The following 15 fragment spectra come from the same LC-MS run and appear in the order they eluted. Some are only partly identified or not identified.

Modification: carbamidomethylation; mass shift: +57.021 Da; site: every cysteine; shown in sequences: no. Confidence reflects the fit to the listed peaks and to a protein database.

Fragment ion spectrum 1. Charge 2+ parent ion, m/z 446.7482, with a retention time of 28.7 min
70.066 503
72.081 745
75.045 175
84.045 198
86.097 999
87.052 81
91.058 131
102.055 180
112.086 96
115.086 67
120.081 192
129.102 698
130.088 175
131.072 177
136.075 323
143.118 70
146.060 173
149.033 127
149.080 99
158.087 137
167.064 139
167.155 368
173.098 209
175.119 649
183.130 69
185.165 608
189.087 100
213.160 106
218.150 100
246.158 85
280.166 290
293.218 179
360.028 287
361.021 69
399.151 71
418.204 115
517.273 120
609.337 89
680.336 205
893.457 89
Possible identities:
  VIYVQDR (90%)
Peak assignments:
- imm(L/I), 86.097
- imm(V), 72.081
- y1, 175.119
- a2, 185.165
- imm(Y), 136.075
- y5, 680.336
- imm(Q-NH3), 84.045
- y4, 517.273
- y3, 418.204
- b2, 213.160
- imm(R-NH3), 112.086

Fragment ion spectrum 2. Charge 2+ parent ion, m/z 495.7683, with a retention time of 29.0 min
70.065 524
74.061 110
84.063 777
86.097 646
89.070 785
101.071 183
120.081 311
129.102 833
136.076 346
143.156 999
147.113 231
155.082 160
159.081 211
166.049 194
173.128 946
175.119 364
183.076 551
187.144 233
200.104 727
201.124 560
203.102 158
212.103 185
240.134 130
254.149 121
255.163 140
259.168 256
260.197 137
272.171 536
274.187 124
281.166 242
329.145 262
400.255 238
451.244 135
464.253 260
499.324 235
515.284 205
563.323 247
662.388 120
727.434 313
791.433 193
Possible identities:
  AQEVVGM[Oxidation]LK (99%)
Peak assignments:
- y1-H2O, 129.102
- b2, 200.104
- imm(L/I), 86.097
- b2-NH3, 183.076
- y7-CH4SO, 727.434
- b3, 329.145
- y4, 464.253
- y5, 563.323
- y4-CH4SO, 400.255
- y5-CH4SO, 499.324
- y1, 147.113
- y7, 791.433
- imm(Q), 101.071
- y2, 260.197
- y8-H2O^2, 451.244
- y6, 662.388

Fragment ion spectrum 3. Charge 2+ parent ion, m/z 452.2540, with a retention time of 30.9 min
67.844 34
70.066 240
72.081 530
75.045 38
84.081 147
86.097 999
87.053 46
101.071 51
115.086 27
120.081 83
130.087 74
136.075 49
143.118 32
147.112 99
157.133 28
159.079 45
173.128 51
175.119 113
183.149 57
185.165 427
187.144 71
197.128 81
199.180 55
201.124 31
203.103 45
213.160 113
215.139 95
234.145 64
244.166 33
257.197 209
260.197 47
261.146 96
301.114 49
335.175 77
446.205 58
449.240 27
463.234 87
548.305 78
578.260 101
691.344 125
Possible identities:
  VLIDQGMK (99%)
Peak assignments:
- imm(L/I), 86.097
- imm(V), 72.081
- a2, 185.165
- imm(K-NH3), 84.081
- y6, 691.344
- b2, 213.160
- y5, 578.260
- y1, 147.112
- y4, 463.234
- y3, 335.175
- y1-NH3, 130.087
- y4-NH3, 446.205
- imm(Q), 101.071
- internal-DQG, 301.114

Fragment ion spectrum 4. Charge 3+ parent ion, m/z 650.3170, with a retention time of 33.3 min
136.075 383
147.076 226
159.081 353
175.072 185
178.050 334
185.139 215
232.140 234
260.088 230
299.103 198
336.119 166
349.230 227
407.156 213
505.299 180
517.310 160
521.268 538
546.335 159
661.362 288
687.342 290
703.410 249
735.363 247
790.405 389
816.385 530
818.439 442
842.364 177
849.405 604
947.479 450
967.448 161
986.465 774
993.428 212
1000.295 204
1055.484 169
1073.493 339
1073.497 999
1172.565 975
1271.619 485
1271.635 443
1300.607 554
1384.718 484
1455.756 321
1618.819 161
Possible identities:
  ASGDYAIVVSHNVDSGTTR (99%)
Peak assignments:
- y10, 1073.497
- y11, 1172.565
- y9, 986.465
- y8, 849.405
- y5, 521.268
- y13, 1384.718
- y12, 1271.635
- imm(Y), 136.075
- y14, 1455.756
- y7, 735.363
- internal-SGD, 260.088
- internal-GDYA, 407.156
- y10-H2O, 1055.484
- internal-GDY, 336.119
- y15, 1618.819

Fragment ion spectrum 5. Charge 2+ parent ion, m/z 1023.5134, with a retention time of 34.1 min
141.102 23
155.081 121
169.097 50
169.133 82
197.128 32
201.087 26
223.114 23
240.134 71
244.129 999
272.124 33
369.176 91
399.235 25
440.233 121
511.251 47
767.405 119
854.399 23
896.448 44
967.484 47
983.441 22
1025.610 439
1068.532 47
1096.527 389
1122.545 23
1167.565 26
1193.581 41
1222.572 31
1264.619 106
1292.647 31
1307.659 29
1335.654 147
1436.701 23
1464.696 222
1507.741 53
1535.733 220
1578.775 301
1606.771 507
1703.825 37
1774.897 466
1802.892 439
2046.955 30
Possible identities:
  IERPVGDEAEPAAEAAPVPGA (99%)
Peak assignments:
- y3, 244.129
- b16, 1606.771
- a18, 1774.897
- b18, 1802.892
- b10, 1096.527
- a16, 1578.775
- b14, 1464.696
- b15, 1535.733
- b13, 1335.654
- internal-PG, 155.081
- b7, 767.405
- b12, 1264.619
- internal-PVGD, 369.176
- internal-PV-CO, 169.133
- internal-PAA, 240.134
- a15, 1507.741
- internal-PA, 169.097
- a10, 1068.532
- internal-PAAEAA, 511.251
- b9, 967.484
- b8, 896.448
- b11, 1193.581
- b17, 1703.825
- internal-VGD, 272.124
- internal-PV, 197.128
- a13, 1307.659
- internal-EA, 201.087
- b3, 399.235
- a14, 1436.701
- internal-PA-CO, 141.102

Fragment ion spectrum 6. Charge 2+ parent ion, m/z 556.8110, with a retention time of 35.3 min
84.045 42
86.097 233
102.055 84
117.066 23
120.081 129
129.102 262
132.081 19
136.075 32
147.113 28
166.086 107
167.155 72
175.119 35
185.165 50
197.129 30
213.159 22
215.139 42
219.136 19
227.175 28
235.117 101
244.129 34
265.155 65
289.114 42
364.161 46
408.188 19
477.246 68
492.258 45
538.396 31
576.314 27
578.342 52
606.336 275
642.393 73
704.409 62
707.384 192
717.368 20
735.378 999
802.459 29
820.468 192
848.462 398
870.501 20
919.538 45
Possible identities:
  SGVKPHELVF (99%)
Peak assignments:
- b7, 735.378
- b8, 848.462
- b6, 606.336
- imm(L/I), 86.097
- a7, 707.384
- a8, 820.468
- imm(F), 120.081
- y1, 166.086
- internal-PH, 235.117
- imm(E), 102.055
- internal-PHEL, 477.246
- y2, 265.155
- a6, 578.342
- internal-LV-CO, 185.165
- internal-PHE, 364.161
- internal-KPHE, 492.258
- imm(E-H2O), 84.045
- b3, 244.129
- internal-PHELV, 576.314
- a2, 117.066
- internal-LV, 213.159
- b7-H2O, 717.368

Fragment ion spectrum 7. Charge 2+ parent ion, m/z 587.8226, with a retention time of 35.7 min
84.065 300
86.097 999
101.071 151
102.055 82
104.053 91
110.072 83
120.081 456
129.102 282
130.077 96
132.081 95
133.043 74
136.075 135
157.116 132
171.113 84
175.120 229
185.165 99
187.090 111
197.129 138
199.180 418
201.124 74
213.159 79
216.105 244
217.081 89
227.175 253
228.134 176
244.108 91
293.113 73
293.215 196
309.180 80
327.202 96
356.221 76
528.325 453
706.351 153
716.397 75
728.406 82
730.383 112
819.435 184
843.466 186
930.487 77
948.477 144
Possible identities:
  ILELGGPNYAK (90%)
Peak assignments:
- imm(L/I), 86.097
- a2, 199.180
- y1-H2O, 129.102
- b2, 227.175
- y8, 819.435
- internal-LGG, 228.134
- y7, 706.351
- y9, 948.477
- imm(Y), 136.075
- imm(E), 102.055
- b3, 356.221
- y2-NH3, 201.124

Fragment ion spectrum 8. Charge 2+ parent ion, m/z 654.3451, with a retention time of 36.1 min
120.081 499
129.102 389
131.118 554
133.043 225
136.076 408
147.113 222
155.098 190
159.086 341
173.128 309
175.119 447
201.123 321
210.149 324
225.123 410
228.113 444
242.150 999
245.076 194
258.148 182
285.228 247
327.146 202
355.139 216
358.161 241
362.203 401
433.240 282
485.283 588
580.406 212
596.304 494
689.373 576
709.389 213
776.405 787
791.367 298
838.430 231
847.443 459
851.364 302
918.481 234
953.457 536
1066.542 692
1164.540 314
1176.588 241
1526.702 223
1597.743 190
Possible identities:
  IQIDEIYASQK (99%)
Peak assignments:
- b2, 242.150
- y9, 1066.542
- y8, 953.457
- y5, 596.304
- b2-NH3, 225.123
- imm(Y), 136.076
- y3, 362.203
- y1-H2O, 129.102
- y4, 433.240
- y10-H2O, 1176.588
- internal-IDE, 358.161
- y7, 838.430
- y1, 147.113
- y6, 709.389
- y2-NH3, 258.148

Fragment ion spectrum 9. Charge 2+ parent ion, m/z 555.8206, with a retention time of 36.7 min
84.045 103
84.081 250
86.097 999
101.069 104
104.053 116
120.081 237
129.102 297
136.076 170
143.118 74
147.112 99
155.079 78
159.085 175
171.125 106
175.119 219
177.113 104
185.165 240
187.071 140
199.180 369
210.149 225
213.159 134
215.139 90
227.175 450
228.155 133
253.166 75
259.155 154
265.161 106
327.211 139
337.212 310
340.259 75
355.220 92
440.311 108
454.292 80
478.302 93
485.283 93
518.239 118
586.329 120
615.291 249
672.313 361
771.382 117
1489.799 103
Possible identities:
  LILVGPPGCGK (50%)
  IILVGPPGCGK (50%)
Leucine and isoleucine cannot be told apart here.
Peak assignments, taking the likeliest candidate:
- imm(L/I), 86.097
- b2, 227.175
- a2, 199.180
- y7, 672.313
- y1-H2O, 129.102
- imm(K-NH3), 84.081
- y6, 615.291
- y5, 518.239
- y8, 771.382
- y1, 147.112
- b3, 340.259

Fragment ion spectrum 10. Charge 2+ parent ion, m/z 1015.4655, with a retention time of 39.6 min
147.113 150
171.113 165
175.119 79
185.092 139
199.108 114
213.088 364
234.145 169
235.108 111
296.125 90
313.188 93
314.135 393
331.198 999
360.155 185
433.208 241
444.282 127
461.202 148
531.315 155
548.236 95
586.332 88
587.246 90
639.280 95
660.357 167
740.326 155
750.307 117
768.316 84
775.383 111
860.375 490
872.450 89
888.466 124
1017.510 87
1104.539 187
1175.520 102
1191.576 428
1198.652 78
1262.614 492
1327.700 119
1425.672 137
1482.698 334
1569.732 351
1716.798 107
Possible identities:
  TPDFSGYASSELDESLPSK (99%)
Peak assignments:
- y3, 331.198
- y12, 1262.614
- y11, 1191.576
- b3, 314.135
- internal-PD, 213.088
- y15, 1569.732
- y14, 1482.698
- a4, 433.208
- y10, 1104.539
- internal-PDF, 360.155
- y2, 234.145
- y6, 660.357
- a2, 171.113
- y5, 531.315
- a7, 740.326
- y1, 147.113
- b4, 461.202
- internal-PS, 185.092
- y13, 1425.672
- y4, 444.282
- y8, 888.466
- b7-H2O, 750.307
- b2, 199.108
- internal-FS, 235.108
- y7, 775.383
- y16, 1716.798
- b5, 548.236
- y3-H2O, 313.188
- b6-H2O, 587.246
- b3-H2O, 296.125
- y9, 1017.510
- b7, 768.316

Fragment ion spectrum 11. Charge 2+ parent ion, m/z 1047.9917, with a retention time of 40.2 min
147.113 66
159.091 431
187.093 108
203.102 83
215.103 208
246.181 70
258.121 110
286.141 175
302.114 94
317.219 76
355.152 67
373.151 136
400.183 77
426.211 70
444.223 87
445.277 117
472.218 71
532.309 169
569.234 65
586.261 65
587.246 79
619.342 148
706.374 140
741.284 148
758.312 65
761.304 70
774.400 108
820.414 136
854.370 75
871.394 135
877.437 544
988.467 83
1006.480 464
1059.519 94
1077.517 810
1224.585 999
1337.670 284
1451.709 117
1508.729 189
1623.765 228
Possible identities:
  VDAWDGNLFAEGNSSSGAAVK (99%)
Peak assignments:
- y13, 1224.585
- y12, 1077.517
- y10, 877.437
- y11, 1006.480
- imm(W), 159.091
- y14, 1337.670
- y17, 1623.765
- b2, 215.103
- y16, 1508.729
- b3, 286.141
- y6, 532.309
- y7, 619.342
- b7-NH3, 741.284
- y8, 706.374
- internal-DAW, 373.151
- y9, 820.414
- b8, 871.394
- y15, 1451.709
- y5, 445.277
- internal-WD, 302.114
- a4, 444.223
- y11-H2O, 988.467
- b5, 587.246
- internal-DGNL, 400.183
- y3, 317.219
- b8-NH3, 854.370
- b4, 472.218
- y2, 246.181
- y1, 147.113
- b7, 758.312
- b5-H2O, 569.234

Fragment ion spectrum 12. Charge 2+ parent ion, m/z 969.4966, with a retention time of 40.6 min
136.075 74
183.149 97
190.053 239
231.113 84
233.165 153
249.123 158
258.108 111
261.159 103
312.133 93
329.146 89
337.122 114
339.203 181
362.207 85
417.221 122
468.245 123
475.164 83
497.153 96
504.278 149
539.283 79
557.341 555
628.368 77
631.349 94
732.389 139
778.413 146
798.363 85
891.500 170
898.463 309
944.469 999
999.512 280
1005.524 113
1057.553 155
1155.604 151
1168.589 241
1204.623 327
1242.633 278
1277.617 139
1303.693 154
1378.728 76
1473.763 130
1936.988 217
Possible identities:
  LTGKEVTFEYPIQEAAAA (60%)
Peak assignments:
- b10, 1168.589
- b9, 1005.524
- b6, 628.368
- b12, 1378.728
- imm(Y), 136.075

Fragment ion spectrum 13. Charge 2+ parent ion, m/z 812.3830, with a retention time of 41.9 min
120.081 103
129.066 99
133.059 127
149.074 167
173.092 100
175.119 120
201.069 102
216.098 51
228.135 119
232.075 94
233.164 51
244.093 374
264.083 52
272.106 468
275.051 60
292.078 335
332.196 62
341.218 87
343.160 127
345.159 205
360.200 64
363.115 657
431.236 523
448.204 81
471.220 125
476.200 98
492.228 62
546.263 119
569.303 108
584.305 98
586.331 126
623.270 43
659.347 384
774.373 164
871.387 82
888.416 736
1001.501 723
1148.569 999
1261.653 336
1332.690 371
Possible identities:
  MCALFINDLDAGAGR (99%)
Peak assignments:
- y11, 1148.569
- y9, 888.416
- y10, 1001.501
- b3, 363.115
- y5, 431.236
- y7, 659.347
- internal-DAG, 244.093
- y13, 1332.690
- y12, 1261.653
- b2, 292.078
- internal-CAL, 345.159
- y8, 774.373
- internal-IND, 343.160
- y1, 175.119
- internal-IN, 228.135
- y6, 546.263
- imm(F), 120.081
- internal-AG, 129.066
- b4, 476.200
- internal-CA, 232.075
- y9-NH3, 871.387
- a4, 448.204
- y4, 360.200
- internal-ALF, 332.196
- internal-CALF, 492.228
- a2, 264.083
- b5, 623.270

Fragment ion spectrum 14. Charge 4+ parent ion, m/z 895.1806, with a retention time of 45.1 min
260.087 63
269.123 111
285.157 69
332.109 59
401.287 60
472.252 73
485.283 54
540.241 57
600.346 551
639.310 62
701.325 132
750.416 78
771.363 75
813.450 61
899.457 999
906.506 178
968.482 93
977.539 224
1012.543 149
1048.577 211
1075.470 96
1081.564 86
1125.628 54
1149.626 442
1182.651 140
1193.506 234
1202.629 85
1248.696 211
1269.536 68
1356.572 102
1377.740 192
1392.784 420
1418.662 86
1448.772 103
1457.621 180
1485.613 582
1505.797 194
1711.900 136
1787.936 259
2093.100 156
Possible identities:
  SEDFNTLRDDYEPGNLGFDPLGLLPSDPAERK (90%)
Peak assignments:
- y8, 899.457
- b12, 1485.613
- y5, 600.346
- y13, 1392.784
- b10, 1193.506
- a12, 1457.621
- y20, 2093.100
- y9, 1012.543
- y11, 1182.651
- y16, 1711.900
- internal-PGN, 269.123
- b11, 1356.572
- internal-GNL, 285.157
- b3, 332.109
- y10, 1125.628
- y4-H2O, 485.283

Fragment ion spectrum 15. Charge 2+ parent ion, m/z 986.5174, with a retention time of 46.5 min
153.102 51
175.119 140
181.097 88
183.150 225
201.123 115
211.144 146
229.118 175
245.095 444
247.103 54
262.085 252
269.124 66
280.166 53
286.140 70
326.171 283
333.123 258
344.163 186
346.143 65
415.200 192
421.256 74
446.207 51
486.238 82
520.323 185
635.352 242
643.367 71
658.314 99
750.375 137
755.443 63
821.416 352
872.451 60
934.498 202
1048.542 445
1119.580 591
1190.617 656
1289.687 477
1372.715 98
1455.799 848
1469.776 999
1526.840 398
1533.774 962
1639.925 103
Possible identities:
  DLPLPM[Oxidation]VAANLADDVVFR (99%)
Peak assignments:
- y14-CH4SO, 1469.776
- y14, 1533.774
- y11, 1190.617
- y10, 1119.580
- y12, 1289.687
- y9, 1048.542
- internal-PM[Oxidation], 245.095
- y7, 821.416
- b3, 326.171
- y5, 635.352
- internal-LP-CO, 183.150
- y8, 934.498
- internal-PM[Oxidation]VA, 415.200
- internal-PM[Oxidation]V, 344.163
- y4, 520.323
- b2, 229.118
- internal-LP, 211.144
- y1, 175.119
- y6, 750.375
- a2, 201.123
- y13-CH4SO, 1372.715
- internal-PM[Oxidation]VAA, 486.238
- y3, 421.256
- y16^2, 872.451

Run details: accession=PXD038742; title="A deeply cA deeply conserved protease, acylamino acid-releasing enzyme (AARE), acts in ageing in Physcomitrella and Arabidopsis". The study examines the role of acylamino acid-releasing enzymes (AARE), proteases acting on oxidized proteins, in plant ageing in the moss Physcomitrella and in Arabidopsis. Proteomics here covers immunoprecipitations of Citrine-tagged PpAARE isoforms from Physcomitrella protonema to identify the tagged protein and its interaction partners, including other AARE isoforms. Experimental condition: organism: Physcomitrella patens. Digestion: trypsin. The mass spectrometer used for acquisition was Q Exactive.